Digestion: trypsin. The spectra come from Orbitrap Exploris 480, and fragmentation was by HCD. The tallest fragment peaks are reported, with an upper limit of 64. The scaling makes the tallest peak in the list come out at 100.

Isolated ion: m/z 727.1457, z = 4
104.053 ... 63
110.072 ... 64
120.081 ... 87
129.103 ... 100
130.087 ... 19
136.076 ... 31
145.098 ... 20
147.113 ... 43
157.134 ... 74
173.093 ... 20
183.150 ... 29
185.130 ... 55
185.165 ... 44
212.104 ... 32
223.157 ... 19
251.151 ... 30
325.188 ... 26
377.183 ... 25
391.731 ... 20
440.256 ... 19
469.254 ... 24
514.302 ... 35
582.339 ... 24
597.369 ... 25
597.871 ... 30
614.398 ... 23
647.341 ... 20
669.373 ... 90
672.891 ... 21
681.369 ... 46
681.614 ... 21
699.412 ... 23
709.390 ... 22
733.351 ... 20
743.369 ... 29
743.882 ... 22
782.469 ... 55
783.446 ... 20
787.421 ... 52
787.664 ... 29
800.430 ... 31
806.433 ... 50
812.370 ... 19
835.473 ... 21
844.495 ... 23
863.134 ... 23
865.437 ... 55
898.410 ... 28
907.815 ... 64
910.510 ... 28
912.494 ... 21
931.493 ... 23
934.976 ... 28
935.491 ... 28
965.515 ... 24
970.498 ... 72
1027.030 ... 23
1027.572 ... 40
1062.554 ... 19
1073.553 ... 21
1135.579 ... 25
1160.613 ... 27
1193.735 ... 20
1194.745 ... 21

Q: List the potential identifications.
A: IAPNLKLDTPIMIGHMSYGALSLNAHK
Probability correct: 0.99

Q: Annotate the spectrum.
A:
y1 147.113
y4 469.254
y5 582.339
y6 669.373
y7 2+ 391.731
y9 910.510
y11 1160.613
y14 2+ 743.369
y16 2+ 865.437
y18 2+ 970.498
y18 3+ 647.341
y25 3+ 907.815
y26 3+ 931.493
b2 185.130
b19 2+ 1027.030
b20 2+ 1062.554
y1-H2O 129.103
y1-NH3 130.087
y8-H2O 835.473
a2 157.134
int. PN 212.104
int. PNL 325.188
imm(M) 104.053
imm(H) 110.072
imm(Y) 136.076

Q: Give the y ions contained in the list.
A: y1, y4, y5, y6, y7, y9, y11, y14, y16, y18, y25 and y26.

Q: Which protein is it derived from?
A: Archaeal glutamate synthase [NADPH] (gltB, Q6M137, Methanococcus maripaludis), residues 168 to 194.